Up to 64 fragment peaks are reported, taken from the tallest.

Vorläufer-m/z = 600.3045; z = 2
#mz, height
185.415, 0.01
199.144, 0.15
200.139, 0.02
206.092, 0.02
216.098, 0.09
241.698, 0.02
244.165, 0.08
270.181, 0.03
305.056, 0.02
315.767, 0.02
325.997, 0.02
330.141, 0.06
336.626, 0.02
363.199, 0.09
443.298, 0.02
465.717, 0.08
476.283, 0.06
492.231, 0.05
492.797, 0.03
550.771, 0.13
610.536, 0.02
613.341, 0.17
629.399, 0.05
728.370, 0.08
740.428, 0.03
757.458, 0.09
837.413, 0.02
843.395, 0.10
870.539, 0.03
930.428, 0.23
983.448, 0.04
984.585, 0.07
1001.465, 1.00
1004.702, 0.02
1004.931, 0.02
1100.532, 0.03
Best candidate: VVASDDHISTR
Estimated probability: 99%
Calculated mass: 1198.5942 Da
Precursor error: +0.2 ppm
Share of listed intensity explained: 75%
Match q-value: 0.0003
Organism: Saccharomyces cerevisiae
Peak identities: y_3 (363.199), y_4 (476.283), y_5 (613.341), y_6 (728.370), y_7 (843.395), y_8 (930.428), y_8++ (465.717), y_9 (1001.465), y_10 (1100.532), y_10++ (550.771), b_2 (199.144), b_3 (270.181), b_8 (837.413), y_9-H2O (983.448), y_9-H2O++ (492.231)

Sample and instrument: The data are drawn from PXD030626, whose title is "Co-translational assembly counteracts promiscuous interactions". Derived from Saccharomyces cerevisiae. Sample details: material: affinity pull-down eluate. Proteolytic enzyme: trypsin. Run on Orbitrap Fusion Lumos. The software merged each recognised isotope cluster into one peak at charge 1.